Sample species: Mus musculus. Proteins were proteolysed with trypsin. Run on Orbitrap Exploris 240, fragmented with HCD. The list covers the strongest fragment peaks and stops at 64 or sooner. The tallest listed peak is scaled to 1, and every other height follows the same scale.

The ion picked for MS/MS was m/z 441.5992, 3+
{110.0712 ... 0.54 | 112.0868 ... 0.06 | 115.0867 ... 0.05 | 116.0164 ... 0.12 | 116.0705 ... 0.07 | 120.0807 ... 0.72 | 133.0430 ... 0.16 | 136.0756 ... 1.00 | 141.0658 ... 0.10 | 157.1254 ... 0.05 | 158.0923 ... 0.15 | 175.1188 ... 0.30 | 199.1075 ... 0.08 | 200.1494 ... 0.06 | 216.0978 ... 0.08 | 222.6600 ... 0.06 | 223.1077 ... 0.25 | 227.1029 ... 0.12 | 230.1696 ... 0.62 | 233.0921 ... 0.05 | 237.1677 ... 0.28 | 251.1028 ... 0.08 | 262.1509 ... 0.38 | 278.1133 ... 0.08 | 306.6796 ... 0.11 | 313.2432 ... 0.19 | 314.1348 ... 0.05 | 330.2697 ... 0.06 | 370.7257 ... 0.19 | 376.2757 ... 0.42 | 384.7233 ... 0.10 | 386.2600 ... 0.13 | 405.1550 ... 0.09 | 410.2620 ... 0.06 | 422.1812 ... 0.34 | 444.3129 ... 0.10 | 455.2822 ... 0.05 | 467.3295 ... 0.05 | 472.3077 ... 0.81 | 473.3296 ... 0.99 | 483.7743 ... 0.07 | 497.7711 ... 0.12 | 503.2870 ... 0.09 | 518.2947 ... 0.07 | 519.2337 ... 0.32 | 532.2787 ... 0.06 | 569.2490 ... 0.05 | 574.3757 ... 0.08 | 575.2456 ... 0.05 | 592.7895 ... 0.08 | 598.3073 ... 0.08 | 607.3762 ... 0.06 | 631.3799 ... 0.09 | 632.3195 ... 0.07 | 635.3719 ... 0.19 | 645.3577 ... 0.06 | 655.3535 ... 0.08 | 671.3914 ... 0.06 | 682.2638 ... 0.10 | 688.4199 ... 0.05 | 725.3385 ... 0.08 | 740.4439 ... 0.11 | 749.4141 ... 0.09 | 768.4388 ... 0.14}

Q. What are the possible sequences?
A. NK(tmt)YNTPK(tmt)
Match confidence: confident, 98%

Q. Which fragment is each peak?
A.
m/z 376.28: y_1
m/z 473.33: y_2
m/z 237.17: y_2 2+
m/z 574.38: y_3
m/z 688.42: y_4
m/z 472.31: b_2
m/z 635.37: b_3
m/z 749.41: b_4
m/z 671.39: y_4-NH3
m/z 455.28: b_2-NH3
m/z 444.31: a_2
m/z 607.38: a_3
m/z 136.08: imm(Y)
m/z 230.17: whole tag

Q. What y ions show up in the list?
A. y1, y2, y3 and y4.

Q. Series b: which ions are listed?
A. b2, b3 and b4.

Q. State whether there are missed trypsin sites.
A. 1, on the C-terminal side of K2.